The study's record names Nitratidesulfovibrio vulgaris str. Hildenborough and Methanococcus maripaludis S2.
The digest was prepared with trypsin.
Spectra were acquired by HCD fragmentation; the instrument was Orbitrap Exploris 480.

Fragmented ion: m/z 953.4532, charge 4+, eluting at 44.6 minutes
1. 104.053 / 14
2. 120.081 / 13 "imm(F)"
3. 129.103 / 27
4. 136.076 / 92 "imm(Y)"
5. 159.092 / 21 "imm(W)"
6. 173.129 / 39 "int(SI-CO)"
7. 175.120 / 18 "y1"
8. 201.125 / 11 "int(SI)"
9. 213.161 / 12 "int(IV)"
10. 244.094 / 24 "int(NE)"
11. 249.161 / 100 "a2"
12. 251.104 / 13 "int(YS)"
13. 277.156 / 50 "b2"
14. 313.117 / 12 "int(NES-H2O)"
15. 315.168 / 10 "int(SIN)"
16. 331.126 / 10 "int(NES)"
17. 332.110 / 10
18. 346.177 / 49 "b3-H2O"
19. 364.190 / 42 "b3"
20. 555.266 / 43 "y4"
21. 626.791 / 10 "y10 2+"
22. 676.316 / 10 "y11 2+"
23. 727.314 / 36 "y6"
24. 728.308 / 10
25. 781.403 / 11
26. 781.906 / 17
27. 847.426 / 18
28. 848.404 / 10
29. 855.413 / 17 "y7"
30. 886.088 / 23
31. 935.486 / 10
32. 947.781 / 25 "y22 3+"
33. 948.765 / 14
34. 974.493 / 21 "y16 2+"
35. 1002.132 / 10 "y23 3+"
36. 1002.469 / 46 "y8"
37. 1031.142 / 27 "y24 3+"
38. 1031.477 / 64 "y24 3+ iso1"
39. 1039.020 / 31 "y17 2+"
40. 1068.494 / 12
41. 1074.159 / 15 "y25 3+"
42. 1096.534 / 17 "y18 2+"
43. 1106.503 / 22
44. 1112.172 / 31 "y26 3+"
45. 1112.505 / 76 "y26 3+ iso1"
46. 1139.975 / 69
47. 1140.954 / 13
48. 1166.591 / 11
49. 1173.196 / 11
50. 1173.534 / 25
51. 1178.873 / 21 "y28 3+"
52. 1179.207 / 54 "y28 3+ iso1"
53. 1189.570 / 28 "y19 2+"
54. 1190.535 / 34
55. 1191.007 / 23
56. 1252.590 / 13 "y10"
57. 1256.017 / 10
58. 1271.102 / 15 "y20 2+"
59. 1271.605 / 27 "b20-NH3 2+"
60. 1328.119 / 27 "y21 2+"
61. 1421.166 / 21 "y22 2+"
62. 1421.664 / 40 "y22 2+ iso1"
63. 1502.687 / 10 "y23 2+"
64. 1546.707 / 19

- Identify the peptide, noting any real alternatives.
  IYSINESYWNYWDEPTREIVSYFKGDHNER
Assignment confidence: 99%
Competing matches: n/a

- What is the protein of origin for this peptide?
  Fructose-1,6-bisphosphatase class 1 (fbp, Q72AZ9, Nitratidesulfovibrio vulgaris), residues 205 to 234.

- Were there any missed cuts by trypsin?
  The missed-cleavage count is 2, with no cut after R17 and K24.

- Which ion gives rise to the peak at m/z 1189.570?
  m/z 1189.570 is due to y19 2+, that is, the last 19 residues (WDEPTREIVSYFKGDHNER), charge 2+.